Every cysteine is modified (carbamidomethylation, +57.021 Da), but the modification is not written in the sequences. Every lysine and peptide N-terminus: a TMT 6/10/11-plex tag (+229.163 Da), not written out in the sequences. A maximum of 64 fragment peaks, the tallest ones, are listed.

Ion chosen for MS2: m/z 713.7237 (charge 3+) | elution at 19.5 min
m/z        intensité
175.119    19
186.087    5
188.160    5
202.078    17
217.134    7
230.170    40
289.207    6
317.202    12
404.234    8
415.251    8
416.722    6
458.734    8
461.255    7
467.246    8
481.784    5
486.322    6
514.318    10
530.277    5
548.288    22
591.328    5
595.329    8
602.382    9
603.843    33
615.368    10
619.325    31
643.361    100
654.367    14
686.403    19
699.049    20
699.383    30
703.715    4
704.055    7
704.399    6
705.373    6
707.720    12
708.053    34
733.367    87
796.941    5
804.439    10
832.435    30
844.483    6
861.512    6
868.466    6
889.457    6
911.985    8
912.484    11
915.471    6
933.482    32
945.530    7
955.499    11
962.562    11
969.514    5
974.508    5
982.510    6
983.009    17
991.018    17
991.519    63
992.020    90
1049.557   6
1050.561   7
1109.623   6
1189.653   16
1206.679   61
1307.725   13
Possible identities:
- SSGSANVTPFTNQSKR | very strong, 99%
PTMs: only the fixed ones
Intensity explained: 54%
Backbone bonds with an ion: 12 of 15
Protein: OmpA family protein (EU348_05920, A0A411DK54)
Location: 36-51
Termini: one end was not made by the enzyme
Fragment annotation: 175.119: y1; 186.087: internal-AN; 230.170: tag ion; 289.207: a1; 317.202: b1; 404.234: b2; 461.255: b3; 481.784: y6++; 530.277: b4-H2O; 548.288: b4; 591.328: a5; 595.329: y8-NH3++; 602.382: y3-NH3; 603.843: y8++; 619.325: b5; 654.367: y9++; 705.373: a6; 707.720: parent-H2O+++; 708.053: parent-NH3+++; 733.367: b6; 804.439: a7; 832.435: b7; 844.483: y5-NH3; 861.512: y5; 868.466: y14++; 911.985: y15++; 912.484: y15++ M+1; 915.471: b8-H2O; 933.482: b8; 945.530: y6-NH3; 962.562: y6; 974.508: b15-NH3++; 1109.623: y7; 1189.653: y8-NH3; 1206.679: y8; 1307.725: y9

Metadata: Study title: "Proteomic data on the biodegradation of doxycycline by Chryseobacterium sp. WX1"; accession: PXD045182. Sample origin: Chryseobacterium sp. P567. Recorded for this sample: strain: WX1; material: cells; time: 24 h; medium: doxycycline degradation medium. Protease used: trypsin. Spectra from Orbitrap Exploris 480, fragmentation method HCD.